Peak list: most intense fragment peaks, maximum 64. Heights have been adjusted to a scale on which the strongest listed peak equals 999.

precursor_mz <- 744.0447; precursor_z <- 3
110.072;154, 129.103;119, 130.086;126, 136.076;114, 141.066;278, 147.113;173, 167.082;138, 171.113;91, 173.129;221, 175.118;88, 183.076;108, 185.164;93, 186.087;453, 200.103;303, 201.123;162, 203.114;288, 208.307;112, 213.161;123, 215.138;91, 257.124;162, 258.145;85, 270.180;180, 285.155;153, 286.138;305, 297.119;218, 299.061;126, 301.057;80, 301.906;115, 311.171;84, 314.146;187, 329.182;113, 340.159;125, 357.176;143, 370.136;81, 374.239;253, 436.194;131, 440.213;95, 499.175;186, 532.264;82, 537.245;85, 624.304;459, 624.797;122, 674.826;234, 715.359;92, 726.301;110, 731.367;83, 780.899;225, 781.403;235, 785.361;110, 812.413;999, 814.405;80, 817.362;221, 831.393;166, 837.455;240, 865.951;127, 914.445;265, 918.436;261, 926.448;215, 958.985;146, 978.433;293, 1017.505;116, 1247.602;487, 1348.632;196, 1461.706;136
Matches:
#1 GGAQADGIVITPSHNPPEDGGIK	99%
Modifications: none
Mass error: +4.3 ppm
Share of listed intensity explained: 60%
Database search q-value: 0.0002
Stretches of unproven order: G1-A3, A5-D6, P12-S13, P17-D19, G20-I22
Peaks accounted for: 110.072: H immonium, 129.103: y1-H2O, 130.086: y1-NH3, 147.113: y1, 171.113: internal GI, 185.164: internal IV-CO, 186.087: b3, 200.103: internal AQ, 213.161: internal IV, 215.138: internal IT, 257.124: internal GAQ, 270.180: internal GIV, 286.138: internal DGI, 297.119: b4-NH3, 314.146: b4, 357.176: internal ADGI, 374.239: y4, 436.194: internal PSHN, 532.264: y10^2, 624.304: y12^2, 674.826: y13^2, 715.359: y7, 731.367: y14^2, 780.899: y15^2, 781.403: y15^2+i, 812.413: y8, 837.455: y16^2, 865.951: y17^2, 926.448: y9, 958.985: y19^2, 1247.602: y12, 1348.632: y13

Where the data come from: Cleavage enzyme: trypsin. Fragmentation: HCD; instrument: Q Exactive.